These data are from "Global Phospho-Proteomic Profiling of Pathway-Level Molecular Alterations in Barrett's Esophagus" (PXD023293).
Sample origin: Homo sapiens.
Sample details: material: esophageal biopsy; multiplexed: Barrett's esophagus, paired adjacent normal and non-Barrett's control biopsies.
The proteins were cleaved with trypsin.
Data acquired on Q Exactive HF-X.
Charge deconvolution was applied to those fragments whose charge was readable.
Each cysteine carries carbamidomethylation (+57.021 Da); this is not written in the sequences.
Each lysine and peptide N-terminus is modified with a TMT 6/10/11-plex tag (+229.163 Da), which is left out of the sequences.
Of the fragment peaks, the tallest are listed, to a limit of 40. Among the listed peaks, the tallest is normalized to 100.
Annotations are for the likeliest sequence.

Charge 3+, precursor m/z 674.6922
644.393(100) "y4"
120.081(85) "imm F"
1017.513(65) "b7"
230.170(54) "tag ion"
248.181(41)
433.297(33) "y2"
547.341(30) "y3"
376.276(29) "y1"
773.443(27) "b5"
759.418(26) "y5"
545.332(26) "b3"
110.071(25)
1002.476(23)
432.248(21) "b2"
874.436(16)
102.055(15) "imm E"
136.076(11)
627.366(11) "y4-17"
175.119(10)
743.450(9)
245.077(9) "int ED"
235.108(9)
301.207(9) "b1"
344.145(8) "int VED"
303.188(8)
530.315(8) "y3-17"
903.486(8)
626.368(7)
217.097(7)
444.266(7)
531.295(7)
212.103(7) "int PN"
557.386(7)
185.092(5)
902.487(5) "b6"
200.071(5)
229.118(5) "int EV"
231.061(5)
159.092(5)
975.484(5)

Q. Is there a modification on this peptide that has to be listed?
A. No.

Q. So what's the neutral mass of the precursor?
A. 2021.055 Da, the result of (m/z minus 1.00728) times 3.

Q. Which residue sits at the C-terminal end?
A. Lysine (K).

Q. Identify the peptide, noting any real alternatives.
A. AMIEVEDFVDPNGK
Match probability: 99%

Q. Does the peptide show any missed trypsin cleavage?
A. No missed sites.

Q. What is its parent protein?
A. Golgi-specific brefeldin A-resistance guanine nucleotide exchange factor 1 (GBF1, Q92538), residues 1047 to 1060.

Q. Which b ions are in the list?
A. b1, b2, b3, b5, b6 and b7.